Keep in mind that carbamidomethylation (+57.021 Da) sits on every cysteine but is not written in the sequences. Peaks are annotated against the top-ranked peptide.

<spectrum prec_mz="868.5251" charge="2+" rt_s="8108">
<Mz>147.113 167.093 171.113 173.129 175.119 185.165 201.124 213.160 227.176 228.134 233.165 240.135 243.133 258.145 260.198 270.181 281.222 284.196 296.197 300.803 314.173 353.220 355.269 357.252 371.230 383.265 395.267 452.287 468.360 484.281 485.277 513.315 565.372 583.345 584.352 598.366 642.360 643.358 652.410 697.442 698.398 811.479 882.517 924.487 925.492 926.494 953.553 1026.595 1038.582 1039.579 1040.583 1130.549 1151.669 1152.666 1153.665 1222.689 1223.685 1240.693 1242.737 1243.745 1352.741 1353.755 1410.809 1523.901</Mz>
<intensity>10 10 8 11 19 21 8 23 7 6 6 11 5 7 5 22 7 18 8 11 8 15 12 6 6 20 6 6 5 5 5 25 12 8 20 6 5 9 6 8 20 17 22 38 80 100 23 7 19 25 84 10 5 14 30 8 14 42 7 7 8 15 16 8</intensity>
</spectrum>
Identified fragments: 171.113 = internal LG, 173.129 = internal LS-CO, 175.119 = y(1), 185.165 = a(2), 201.124 = internal LS, 213.160 = b(2), 228.134 = internal LN, 240.135 = internal GLS-H2O, 258.145 = internal GLS, 270.181 = internal VLG, 284.196 = internal LGL, 355.269 = a(4), 371.230 = internal LGLS, 383.265 = b(4), 513.315 = y(4), 565.372 = b(6)-H2O, 584.352 = y(5), 698.398 = y(6), 811.479 = y(7), 882.517 = y(8), 953.553 = y(9), 1040.583 = y(10), 1153.665 = y(11), 1222.689 = y(12)-H2O, 1223.685 = y(12)-NH3, 1240.693 = y(12), 1410.809 = y(14), 1523.901 = y(15)
Hits:
  LVLGLSISAALNAPIQR	0.99
PTMs: none; Chemical formula: C78H138N22O22; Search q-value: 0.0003; Neutral mass: 1735.036 Da

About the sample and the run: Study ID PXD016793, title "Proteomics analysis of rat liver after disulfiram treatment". This one is from Rattus norvegicus. Sample details: strain: Sprague-Dawley; material: liver; treatment: disulfiram; dose: 100 mg/kg body weight; medium: standard diet; time: 12 weeks. Cleaved with trypsin. Run on Q Exactive, fragmented with HCD.